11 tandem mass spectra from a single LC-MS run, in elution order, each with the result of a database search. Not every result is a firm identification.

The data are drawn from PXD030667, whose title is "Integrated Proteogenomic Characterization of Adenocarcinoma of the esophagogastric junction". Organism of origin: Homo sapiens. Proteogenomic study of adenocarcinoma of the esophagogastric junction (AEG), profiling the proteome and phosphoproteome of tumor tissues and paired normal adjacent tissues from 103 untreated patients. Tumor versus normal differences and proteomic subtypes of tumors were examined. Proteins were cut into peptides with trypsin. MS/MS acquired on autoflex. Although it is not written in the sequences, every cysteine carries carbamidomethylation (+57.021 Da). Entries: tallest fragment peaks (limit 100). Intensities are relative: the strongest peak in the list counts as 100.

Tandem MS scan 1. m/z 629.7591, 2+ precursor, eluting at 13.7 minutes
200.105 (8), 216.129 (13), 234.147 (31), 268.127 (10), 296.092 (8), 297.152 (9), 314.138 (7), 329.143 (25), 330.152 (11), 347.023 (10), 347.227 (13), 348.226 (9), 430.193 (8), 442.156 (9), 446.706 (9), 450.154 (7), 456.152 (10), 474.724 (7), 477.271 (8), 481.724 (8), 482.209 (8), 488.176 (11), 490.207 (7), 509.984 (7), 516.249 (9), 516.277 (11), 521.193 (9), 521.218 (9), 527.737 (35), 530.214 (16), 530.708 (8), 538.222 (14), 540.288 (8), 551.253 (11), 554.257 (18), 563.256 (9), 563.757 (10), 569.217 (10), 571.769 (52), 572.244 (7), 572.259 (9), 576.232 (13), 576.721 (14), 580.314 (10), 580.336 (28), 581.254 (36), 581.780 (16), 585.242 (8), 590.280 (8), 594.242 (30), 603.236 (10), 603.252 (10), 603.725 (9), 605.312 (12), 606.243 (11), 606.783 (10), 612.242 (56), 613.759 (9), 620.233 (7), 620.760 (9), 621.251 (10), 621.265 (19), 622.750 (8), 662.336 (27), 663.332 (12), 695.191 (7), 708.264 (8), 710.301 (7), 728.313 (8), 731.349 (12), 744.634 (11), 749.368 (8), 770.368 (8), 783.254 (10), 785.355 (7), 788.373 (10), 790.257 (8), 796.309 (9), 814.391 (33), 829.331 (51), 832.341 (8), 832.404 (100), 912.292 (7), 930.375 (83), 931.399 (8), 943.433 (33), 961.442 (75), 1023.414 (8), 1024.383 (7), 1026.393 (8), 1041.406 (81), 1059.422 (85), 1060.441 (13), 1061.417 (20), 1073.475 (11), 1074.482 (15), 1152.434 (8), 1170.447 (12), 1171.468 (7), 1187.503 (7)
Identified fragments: 234.147 -> y2+; 347.227 -> y3+; 605.312 -> y5+; 662.336 -> y6+; 829.331 -> y7+; 930.375 -> y8+; 1059.422 -> y9+; 530.214 -> y9++; 594.242 -> y10++; 200.105 -> b2+; 329.143 -> b3+; 430.193 -> b4+; 783.254 -> b7+; 912.292 -> b8+; 731.349 -> y7-H3PO4+; 832.404 -> y8-H3PO4+; 961.442 -> y9-H3PO4+; 1041.406 -> y9-H2O+; 521.218 -> y9-H2O++; 1170.447 -> y10-NH3+; 585.242 -> y10-H2O++; 620.760 -> prec-H2O++; 621.251 -> prec-NH3++
Proposed peptides: {"AQETS(ph)GEEISK": "99%"}
Formula: C47H80N13O25P | Cleavages seen: 9 of 10 | Protein: Insulin-like growth factor-binding protein 1 (IGFBP1, P08833) | Taxon: Homo sapiens | Precursor neutral mass: 1257.504 Da

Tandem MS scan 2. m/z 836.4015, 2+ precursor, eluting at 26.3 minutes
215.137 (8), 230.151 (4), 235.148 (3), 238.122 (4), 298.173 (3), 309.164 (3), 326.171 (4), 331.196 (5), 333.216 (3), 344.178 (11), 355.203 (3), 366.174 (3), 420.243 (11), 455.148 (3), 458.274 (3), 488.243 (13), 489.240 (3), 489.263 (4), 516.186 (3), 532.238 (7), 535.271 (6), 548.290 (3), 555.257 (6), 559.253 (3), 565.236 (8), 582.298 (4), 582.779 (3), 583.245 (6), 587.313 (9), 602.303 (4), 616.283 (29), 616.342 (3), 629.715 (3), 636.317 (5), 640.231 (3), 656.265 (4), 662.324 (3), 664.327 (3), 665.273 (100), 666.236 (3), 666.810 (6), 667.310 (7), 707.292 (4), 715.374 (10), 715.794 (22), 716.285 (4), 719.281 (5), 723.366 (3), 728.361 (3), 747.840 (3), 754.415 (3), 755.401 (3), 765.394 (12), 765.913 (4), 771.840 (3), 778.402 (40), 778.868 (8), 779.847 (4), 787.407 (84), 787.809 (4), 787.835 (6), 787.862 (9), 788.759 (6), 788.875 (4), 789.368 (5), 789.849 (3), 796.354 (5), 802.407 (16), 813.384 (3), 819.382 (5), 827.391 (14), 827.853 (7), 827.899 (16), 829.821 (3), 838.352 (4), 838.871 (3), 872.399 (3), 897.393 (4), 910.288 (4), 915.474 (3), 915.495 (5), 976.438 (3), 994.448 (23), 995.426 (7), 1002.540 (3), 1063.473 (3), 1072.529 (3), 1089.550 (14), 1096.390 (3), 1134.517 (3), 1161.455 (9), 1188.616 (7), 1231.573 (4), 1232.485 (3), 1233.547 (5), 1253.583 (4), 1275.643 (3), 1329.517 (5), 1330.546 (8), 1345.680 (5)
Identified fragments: 488.243 -> y4+; 587.313 -> y5+; 715.374 -> y6+; 802.407 -> y7+; 915.495 -> y8+; 1002.540 -> y9+; 1089.550 -> y10+; 1188.616 -> y11+; 1275.643 -> y12+; 230.151 -> b2+; 583.245 -> b5+; 1072.529 -> y10-NH3+; 723.366 -> y14-H3PO4++; 565.236 -> b5-H2O+; 1253.583 -> b12-H2O+; 787.407 -> prec-H3PO4++; 827.391 -> prec-H2O++; 827.899 -> prec-NH3++
Proposed peptides: {"KTS(ph)SVSSISQVSPER": "85%", "KT(ph)SSVSSISQVSPER": "5%", "KTSS(ph)VSSISQVSPER": "5%"}
Formula: C65H115N20O29P | Cleavages seen: 10 of 14 | Protein: Phosphatidylinositol 4-kinase alpha (PI4KA, P42356) | Taxon: Homo sapiens | Precursor neutral mass: 1670.788 Da

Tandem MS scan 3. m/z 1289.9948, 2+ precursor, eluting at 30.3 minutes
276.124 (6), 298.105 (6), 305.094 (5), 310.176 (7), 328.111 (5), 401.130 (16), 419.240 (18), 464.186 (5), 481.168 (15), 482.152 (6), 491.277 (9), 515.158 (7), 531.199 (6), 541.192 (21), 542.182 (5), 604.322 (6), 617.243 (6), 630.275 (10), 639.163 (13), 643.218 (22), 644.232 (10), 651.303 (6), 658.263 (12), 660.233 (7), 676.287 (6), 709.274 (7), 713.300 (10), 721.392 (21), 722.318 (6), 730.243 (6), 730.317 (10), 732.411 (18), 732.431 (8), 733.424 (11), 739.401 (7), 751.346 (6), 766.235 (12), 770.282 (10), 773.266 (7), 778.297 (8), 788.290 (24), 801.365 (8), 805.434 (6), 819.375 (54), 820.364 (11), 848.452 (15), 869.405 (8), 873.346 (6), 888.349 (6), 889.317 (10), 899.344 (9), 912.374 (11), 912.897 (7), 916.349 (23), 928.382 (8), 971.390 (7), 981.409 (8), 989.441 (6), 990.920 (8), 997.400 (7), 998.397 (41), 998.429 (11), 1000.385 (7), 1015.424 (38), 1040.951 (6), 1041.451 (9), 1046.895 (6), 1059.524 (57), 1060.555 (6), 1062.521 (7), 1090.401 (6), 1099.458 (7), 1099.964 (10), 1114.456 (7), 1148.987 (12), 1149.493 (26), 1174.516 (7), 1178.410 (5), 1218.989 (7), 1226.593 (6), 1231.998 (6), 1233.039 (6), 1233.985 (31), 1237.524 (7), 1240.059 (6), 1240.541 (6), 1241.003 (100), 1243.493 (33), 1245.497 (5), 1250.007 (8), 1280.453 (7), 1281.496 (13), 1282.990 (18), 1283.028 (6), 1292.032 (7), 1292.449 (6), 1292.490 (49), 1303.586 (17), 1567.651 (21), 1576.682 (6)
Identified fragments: 419.240 -> y3+; 604.322 -> y5+; 732.411 -> y6+; 1059.524 -> y9+; 1303.586 -> y11+; 1576.682 -> y14+; 912.374 -> y16++; 1040.951 -> y19++; 1148.987 -> y21++; 751.346 -> y13-H2O++; 981.409 -> y18-H2O++; 401.130 -> b4-H3PO4+; 639.163 -> b6-H2O+; 658.263 -> b7-H3PO4+; 1178.410 -> b12-H3PO4+; 1241.003 -> prec-H3PO4++; 1281.496 -> prec-NH3++; 305.094 -> internal CSG; 328.111 -> internal DPD; 1041.451 -> y19++ isotope; 1149.493 -> y21++ isotope
Proposed peptides: {"S(ph)DTDTGVCSGTDEDPDDKNAPFR": "90%"}
Formula: C99H152N29O48PS | Cleavages seen: 9 of 22 | Protein: WD repeat-containing protein 44 (WDR44, Q5JSH3) | Taxon: Homo sapiens | Precursor neutral mass: 2577.975 Da

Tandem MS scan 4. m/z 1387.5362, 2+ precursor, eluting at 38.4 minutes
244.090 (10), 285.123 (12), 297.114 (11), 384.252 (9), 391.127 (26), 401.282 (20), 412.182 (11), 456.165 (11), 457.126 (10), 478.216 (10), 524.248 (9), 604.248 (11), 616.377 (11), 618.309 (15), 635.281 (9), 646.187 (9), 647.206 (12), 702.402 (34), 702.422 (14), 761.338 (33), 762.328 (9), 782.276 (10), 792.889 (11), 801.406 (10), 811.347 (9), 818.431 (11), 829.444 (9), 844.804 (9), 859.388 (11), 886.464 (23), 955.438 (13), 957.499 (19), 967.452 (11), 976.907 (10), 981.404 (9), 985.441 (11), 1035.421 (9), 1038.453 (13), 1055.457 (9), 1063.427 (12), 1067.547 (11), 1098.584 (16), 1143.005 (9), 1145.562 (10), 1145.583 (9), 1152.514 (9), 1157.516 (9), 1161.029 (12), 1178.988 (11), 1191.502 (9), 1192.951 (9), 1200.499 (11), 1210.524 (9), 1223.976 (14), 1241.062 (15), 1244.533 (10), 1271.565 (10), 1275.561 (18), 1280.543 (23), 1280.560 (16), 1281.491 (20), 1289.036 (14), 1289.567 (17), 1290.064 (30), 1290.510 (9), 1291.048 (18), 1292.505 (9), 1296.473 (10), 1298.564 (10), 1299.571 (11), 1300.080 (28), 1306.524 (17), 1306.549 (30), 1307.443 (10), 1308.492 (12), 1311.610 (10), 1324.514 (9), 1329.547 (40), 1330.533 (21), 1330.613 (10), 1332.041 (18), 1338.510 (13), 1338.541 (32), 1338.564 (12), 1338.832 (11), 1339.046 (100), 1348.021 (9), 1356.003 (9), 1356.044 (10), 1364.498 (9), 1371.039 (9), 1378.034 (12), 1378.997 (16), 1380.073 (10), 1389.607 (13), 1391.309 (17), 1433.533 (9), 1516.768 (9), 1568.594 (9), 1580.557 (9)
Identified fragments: 401.282 -> y3+; 702.422 -> y6+; 1055.457 -> y9+; 391.127 -> b3+; 761.338 -> b6+; 1364.498 -> b11+; 384.252 -> y3-NH3+; 886.464 -> y8-H3PO4+; 957.499 -> y9-H3PO4+; 1038.453 -> y9-NH3+; 1145.583 -> y11-H3PO4+; 1200.499 -> y21-H3PO4++; 1433.533 -> b12-H3PO4+; 1338.541 -> prec-H3PO4++; 1378.997 -> prec-NH3++; 1339.046 -> prec-H3PO4++ isotope
Proposed peptides: {"M(ox)ENLKEEEDDDS(ph)STAS(ph)DSDVLIR": "75%", "M(ox)ENLKEEEDDDS(ph)STASDS(ph)DVLIR": "5%"}
Precursor neutral mass: 2773.058 Da

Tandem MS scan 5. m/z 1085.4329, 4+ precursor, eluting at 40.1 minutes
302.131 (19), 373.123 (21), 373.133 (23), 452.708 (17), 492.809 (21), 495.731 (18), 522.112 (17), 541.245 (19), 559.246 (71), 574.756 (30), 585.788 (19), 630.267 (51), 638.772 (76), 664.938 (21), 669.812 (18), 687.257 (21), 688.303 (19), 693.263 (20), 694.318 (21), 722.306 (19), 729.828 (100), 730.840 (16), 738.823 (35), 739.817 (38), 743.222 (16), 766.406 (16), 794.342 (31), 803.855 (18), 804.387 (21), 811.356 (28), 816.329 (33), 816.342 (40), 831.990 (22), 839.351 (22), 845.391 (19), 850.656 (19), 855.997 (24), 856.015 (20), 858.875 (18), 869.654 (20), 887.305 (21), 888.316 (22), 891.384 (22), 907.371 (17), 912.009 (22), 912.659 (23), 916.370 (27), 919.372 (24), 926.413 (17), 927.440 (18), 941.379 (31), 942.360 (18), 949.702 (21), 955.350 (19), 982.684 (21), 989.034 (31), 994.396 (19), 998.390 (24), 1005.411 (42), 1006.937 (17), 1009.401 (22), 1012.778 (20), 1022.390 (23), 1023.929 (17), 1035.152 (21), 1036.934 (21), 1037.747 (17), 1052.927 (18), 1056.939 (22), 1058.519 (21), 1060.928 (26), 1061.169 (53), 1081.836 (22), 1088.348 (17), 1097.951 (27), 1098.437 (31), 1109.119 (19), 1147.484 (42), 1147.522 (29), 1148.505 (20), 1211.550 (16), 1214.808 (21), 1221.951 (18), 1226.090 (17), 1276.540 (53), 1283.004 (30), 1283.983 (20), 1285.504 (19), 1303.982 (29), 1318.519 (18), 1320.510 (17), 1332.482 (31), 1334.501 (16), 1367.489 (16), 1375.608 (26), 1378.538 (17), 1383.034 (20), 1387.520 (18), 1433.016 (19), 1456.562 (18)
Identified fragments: 541.245 -> y5+; 452.708 -> y8++; 1097.951 -> y19++; 888.316 -> y23+++; 1367.489 -> y24++; 912.009 -> y24+++; 919.372 -> b8+; 1147.484 -> b10+; 1276.540 -> b11+; 638.772 -> b11++; 1375.608 -> b12+; 688.303 -> b12++; 738.823 -> b13++; 1283.004 -> y23-H3PO4++; 1318.519 -> y24-H3PO4++; 1383.034 -> y25-H3PO4++; 630.267 -> b11-NH3++; 729.828 -> b13-H2O++; 794.342 -> b14-H2O++; 858.875 -> b16-NH3++; 916.370 -> b17-NH3++; 1023.929 -> b19-H3PO4++; 1060.928 -> prec-H3PO4++++; 302.131 -> internal TEA; 373.133 -> internal EAGD
Proposed peptides: {"(pyro)-QPQENTTHVEEVTEAGDS(ph)EGEQSY(ph)FVSTPDEHPGGHDR": "20%", "(pyro)-QPQENTTHVEEVTEAGDS(ph)EGEQS(ph)YFVSTPDEHPGGHDR": "15%", "(pyro)-QPQENTTHVEEVTEAGDSEGEQSYFVS(ph)T(ph)PDEHPGGHDR": "10%", "(pyro)-QPQENTTHVEEVTEAGDSEGEQSY(ph)FVST(ph)PDEHPGGHDR": "10%"}
Precursor neutral mass: 4337.702 Da

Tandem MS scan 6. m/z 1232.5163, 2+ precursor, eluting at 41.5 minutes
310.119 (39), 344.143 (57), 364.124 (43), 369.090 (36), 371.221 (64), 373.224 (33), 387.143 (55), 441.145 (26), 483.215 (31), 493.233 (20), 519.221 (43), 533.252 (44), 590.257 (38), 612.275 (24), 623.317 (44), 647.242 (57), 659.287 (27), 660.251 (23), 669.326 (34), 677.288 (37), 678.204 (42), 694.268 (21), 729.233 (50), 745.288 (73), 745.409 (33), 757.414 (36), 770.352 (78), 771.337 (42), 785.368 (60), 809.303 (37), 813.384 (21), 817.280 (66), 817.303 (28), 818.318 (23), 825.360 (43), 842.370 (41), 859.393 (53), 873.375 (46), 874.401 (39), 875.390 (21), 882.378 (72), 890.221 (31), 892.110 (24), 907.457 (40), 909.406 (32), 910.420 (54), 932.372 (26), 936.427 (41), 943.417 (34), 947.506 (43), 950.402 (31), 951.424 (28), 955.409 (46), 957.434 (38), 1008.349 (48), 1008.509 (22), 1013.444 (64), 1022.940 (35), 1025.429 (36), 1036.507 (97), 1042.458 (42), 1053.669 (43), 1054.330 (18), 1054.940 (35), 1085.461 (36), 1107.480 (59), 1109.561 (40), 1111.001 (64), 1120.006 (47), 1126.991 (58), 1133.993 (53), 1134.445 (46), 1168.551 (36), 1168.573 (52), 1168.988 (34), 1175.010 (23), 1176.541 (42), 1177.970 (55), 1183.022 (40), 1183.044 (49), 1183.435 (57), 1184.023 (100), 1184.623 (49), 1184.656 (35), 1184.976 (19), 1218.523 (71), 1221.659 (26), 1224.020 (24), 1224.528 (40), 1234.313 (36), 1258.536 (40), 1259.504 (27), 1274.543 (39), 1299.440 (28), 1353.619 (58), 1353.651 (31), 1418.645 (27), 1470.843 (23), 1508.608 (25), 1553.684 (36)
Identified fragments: 745.409 -> y7+; 1109.561 -> y10+; 1353.619 -> y12+; 1085.461 -> y19++; 745.288 -> b6+; 873.375 -> b7+; 364.124 -> b3-H2O+; 1013.444 -> b9-H3PO4+; 1224.020 -> prec-NH3++; 1224.528 -> prec-NH3++ isotope
Proposed peptides: {"YMSFTDKS(ph)AEDYNSSNALNVK": "80%"}
Precursor neutral mass: 2463.018 Da

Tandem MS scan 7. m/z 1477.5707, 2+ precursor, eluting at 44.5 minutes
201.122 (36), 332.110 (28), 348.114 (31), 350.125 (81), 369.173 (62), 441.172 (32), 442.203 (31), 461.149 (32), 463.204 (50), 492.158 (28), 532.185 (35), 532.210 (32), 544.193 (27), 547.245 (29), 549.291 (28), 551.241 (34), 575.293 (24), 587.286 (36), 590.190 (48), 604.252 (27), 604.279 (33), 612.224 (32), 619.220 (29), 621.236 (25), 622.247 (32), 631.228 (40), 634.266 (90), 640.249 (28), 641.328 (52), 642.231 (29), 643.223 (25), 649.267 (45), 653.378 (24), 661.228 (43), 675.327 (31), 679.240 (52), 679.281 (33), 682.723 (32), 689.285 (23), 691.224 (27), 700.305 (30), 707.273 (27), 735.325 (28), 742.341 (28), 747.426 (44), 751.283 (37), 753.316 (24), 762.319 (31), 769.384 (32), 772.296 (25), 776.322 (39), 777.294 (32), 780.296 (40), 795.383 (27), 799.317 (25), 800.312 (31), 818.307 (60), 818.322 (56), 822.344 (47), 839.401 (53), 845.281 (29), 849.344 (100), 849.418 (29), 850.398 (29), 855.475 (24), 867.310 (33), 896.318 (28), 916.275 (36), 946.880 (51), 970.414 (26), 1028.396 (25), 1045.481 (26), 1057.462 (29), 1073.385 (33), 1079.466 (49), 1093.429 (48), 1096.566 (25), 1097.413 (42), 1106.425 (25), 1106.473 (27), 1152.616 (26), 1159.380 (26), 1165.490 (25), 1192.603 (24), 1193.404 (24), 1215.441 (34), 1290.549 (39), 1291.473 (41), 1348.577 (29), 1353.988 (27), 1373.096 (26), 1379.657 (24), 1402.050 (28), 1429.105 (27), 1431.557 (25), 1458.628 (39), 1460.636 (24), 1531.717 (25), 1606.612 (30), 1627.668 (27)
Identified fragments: 634.266 -> y5+; 1193.404 -> y9+; 707.273 -> b6+; 849.344 -> b8+; 818.322 -> y7-H3PO4+; 201.122 -> a2+; 679.281 -> a6+
Proposed peptides: {"VEMMSEAALNGNGDDLNNYDS(ph)DDQEK": "60%"}
Precursor neutral mass: 2953.127 Da

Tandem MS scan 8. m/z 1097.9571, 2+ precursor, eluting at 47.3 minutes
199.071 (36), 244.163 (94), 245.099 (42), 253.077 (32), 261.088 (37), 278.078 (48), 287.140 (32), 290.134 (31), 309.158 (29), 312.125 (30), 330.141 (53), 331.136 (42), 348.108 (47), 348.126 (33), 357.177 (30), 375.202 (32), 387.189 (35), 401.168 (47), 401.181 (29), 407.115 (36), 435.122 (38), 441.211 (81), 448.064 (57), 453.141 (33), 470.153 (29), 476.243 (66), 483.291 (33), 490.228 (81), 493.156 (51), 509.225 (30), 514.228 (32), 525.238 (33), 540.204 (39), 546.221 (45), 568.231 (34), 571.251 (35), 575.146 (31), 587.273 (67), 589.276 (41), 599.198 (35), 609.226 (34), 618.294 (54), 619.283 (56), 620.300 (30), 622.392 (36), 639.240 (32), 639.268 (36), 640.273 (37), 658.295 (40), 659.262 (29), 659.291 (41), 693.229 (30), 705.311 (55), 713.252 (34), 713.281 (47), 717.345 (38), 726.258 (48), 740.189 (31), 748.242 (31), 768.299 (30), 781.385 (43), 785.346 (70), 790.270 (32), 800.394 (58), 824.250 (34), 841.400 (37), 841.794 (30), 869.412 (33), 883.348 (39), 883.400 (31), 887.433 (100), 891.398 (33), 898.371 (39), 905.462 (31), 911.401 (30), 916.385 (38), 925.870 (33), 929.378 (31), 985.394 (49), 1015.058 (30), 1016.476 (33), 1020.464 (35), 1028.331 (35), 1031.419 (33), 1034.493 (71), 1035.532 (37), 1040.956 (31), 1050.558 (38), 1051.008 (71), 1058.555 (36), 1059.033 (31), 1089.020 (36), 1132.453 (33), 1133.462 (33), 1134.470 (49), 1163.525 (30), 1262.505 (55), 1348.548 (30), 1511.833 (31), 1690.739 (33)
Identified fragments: 244.163 -> y2+; 375.202 -> y3+; 490.228 -> y4+; 618.294 -> y5+; 898.371 -> y7+; 985.394 -> y8+; 1132.453 -> y9+; 925.870 -> y15++; 587.273 -> b6+; 800.394 -> y7-H3PO4+; 1034.493 -> y9-H3PO4+; 1163.525 -> y10-H3PO4+; 441.211 -> b5-H2O+; 916.385 -> b9-H2O+; 1133.462 -> y9+ isotope
Proposed peptides: {"SVASNQSEMEFSS(ph)LQDMPK": "90%", "SVASNQSEMEFS(ph)SLQDMPK": "5%"}
Formula: C87H140N23O37PS2 | Cleavages seen: 9 of 18 | Protein: Cell cycle and apoptosis regulator protein 2 (CCAR2, Q8N163) | Taxon: Homo sapiens | Precursor neutral mass: 2193.900 Da

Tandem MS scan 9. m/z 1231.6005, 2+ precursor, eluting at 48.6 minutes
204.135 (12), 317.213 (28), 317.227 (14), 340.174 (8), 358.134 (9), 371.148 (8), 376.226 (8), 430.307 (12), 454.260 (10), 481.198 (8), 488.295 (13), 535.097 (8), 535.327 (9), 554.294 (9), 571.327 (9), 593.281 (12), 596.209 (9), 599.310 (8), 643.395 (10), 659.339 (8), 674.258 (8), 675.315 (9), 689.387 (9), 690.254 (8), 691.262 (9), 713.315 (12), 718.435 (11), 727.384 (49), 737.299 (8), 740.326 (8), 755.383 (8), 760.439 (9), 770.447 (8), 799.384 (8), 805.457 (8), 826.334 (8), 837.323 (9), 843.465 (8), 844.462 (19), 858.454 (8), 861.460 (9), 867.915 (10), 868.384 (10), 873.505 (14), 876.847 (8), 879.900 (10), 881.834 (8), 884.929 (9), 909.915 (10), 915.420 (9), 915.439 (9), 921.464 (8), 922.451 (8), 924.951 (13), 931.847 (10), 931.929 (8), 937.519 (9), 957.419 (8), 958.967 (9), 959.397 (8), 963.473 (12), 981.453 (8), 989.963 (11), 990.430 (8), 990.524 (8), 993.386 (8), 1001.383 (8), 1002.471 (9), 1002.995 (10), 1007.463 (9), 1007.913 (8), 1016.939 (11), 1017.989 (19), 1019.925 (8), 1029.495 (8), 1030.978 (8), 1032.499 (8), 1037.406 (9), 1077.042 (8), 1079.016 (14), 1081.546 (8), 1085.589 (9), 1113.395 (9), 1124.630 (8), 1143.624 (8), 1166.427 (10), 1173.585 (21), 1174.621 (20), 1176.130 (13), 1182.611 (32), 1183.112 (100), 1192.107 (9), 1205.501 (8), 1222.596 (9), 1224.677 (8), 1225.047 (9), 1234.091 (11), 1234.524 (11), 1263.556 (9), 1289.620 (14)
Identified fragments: 204.135 -> y2+; 317.213 -> y3+; 430.307 -> y4+; 873.505 -> y8+; 1085.589 -> y10+; 727.384 -> b6+; 937.519 -> b8+; 1016.939 -> b18++; 867.915 -> b16-H3PO4++; 1182.611 -> prec-H3PO4++; 1222.596 -> prec-H2O++
Proposed peptides: {"SLQNQRPLS(ph)ESGPDNELSILGK": "45%", "SLQNQRPLSES(ph)GPDNELSILGK": "40%"}
Protein: E3 ubiquitin-protein ligase RNF135 (RNF135, Q8IUD6) | Taxon: Homo sapiens | Precursor neutral mass: 2461.186 Da

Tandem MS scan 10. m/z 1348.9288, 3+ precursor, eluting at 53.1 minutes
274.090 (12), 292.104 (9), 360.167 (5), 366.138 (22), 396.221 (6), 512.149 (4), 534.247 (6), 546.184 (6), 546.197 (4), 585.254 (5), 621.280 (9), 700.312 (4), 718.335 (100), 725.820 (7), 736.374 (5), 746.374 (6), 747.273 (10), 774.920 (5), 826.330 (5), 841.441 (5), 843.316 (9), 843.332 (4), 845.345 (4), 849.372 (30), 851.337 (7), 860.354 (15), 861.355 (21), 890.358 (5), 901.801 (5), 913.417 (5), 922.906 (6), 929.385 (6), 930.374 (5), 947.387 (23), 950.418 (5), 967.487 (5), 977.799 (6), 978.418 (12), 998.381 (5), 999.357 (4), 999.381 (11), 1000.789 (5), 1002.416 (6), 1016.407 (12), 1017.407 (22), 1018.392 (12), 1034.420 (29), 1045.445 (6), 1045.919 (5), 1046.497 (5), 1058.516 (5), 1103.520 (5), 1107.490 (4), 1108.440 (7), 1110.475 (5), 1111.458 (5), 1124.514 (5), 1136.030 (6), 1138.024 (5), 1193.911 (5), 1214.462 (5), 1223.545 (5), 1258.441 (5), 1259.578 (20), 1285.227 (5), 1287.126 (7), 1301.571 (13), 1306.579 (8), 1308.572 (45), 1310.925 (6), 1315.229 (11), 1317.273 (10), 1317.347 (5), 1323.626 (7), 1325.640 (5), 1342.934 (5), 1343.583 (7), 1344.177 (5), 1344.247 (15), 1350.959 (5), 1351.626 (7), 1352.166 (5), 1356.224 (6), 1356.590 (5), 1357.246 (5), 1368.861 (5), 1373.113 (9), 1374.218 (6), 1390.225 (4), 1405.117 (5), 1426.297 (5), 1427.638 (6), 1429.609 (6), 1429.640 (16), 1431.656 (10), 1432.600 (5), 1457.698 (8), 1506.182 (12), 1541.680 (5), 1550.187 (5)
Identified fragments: 534.247 -> y5+; 621.280 -> y6+; 718.335 -> y7+; 849.372 -> y8+; 978.418 -> y9+; 1045.445 -> y19++; 1308.572 -> y24++; 1506.182 -> y28++; 546.197 -> b5+; 747.273 -> b7+; 860.354 -> b8+; 947.387 -> b9+; 1034.420 -> b10+; 1301.571 -> b13+; 1429.640 -> b14+; 851.337 -> y15-NH3++; 1259.578 -> y24-H3PO4++; 1323.626 -> y25-H3PO4++; 843.332 -> b8-NH3+; 929.385 -> b9-H2O+; 930.374 -> b9-NH3+; 1016.407 -> b10-H2O+; 1017.407 -> b10-NH3+; 1342.934 -> prec-H2O+++; 396.221 -> internal PGLQ
Proposed peptides: {"NQMGDSNISSPGLQPSTQLSNLGSTET(ph)LEEMPSGSQDK": "35%", "NQMGDSNISSPGLQPSTQLSNLGS(ph)TETLEEMPSGSQDK": "25%", "NQMGDSNISSPGLQPSTQLSNLGST(ph)ETLEEMPSGSQDK": "15%", "NQMGDSNISSPGLQPSTQLS(ph)NLGSTETLEEMPSGSQDK": "10%"}
Precursor neutral mass: 4043.765 Da

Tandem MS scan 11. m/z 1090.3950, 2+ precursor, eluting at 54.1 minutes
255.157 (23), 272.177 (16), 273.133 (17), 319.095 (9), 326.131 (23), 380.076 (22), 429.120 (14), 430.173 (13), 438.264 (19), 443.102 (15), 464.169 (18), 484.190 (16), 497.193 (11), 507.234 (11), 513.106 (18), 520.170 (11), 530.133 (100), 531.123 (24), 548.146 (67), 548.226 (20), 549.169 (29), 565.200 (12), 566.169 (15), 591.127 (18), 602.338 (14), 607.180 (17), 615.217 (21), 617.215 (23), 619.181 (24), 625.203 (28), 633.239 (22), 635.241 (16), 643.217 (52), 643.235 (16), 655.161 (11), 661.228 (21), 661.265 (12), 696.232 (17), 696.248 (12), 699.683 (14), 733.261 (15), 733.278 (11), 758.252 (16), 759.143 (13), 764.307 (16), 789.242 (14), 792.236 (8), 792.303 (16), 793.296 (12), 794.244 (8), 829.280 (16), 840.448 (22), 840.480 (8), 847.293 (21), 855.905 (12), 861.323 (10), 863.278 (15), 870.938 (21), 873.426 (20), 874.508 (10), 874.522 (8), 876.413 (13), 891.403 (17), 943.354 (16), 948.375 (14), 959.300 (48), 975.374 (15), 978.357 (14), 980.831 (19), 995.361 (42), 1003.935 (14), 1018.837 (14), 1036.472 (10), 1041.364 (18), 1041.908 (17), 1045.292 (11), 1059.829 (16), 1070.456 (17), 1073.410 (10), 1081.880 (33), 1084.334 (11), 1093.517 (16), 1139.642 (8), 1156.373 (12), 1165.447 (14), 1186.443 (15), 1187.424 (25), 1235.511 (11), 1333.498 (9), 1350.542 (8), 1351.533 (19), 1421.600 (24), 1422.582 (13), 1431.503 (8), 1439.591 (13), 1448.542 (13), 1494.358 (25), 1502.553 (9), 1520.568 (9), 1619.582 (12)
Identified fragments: 548.226 -> y4+; 792.303 -> y6+; 959.300 -> y7+; 1186.443 -> y9+; 1333.498 -> y10+; 1448.542 -> y11+; 975.374 -> y16++; 548.146 -> b5+; 661.228 -> b6+; 847.293 -> b8+; 861.323 -> y7-H3PO4+; 1235.511 -> y10-H3PO4+; 1350.542 -> y11-H3PO4+; 1431.503 -> y11-NH3+; 1421.600 -> y12-H3PO4+; 1502.553 -> y12-NH3+; 443.102 -> b4-H2O+; 530.133 -> b5-H2O+; 643.217 -> b6-H2O+; 829.280 -> b8-H2O+; 633.239 -> a6+; 1081.880 -> prec-NH3++
Proposed peptides: {"DDDDSIADFLNS(ph)DEEEDR": "99%"}
Formula: C83H123N22O45P | Cleavages seen: 9 of 17 | Protein: Zinc finger HIT domain-containing protein 3 (ZNHIT3, Q15649) | Taxon: Homo sapiens | Precursor neutral mass: 2178.775 Da